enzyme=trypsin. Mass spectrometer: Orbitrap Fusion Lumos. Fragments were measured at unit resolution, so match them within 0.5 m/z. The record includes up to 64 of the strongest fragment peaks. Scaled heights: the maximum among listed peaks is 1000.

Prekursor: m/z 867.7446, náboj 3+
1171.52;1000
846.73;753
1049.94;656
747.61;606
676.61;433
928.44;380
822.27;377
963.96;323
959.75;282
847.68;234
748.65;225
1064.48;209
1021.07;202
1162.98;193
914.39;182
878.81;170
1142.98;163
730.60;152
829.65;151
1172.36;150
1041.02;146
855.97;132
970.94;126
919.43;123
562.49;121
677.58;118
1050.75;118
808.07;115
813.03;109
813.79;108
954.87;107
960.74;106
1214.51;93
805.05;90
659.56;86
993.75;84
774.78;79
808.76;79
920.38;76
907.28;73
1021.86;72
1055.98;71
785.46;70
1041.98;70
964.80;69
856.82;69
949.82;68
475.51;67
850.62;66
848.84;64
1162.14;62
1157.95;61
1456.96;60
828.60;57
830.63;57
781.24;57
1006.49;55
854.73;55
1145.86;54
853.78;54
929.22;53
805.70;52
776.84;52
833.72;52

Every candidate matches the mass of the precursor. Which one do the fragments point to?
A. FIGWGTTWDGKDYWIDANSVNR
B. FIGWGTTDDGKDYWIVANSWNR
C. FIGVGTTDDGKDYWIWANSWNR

Option B.

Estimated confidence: 99%
Peak labels: 475.51 is y(3), 562.49 is y(4), 659.56 is y(5)-NH3, 676.61 is y(5), 677.58 is y(5) 13C, 730.60 is y(6)-NH3, 747.61 is y(6), 748.65 is y(6) 13C, 776.84 is y(12)^2, 805.05 is y(13)^2, 813.03 is b(14)-H2O^2 or y(21)-H2O^3, 822.27 is b(14)^2, 828.60 is y(7)-H2O, 829.65 is y(7)-NH3, 830.63 is y(7)-NH3 13C, 846.73 is y(7), 847.68 is y(7) 13C, 850.62 is a(8), 853.78 is y(14)-H2O^2, 878.81 is b(15)^2, 954.87 is b(17)-H2O^2, 959.75 is y(8), 960.74 is y(8) 13C, 970.94 is y(16)^2, 993.75 is b(9), 1049.94 is y(18)^2, 1064.48 is b(19)^2, 1142.98 is y(19)^2, 1145.86 is y(9), 1171.52 is y(20)^2, 1214.51 is b(21)^2, 1456.96 is b(13)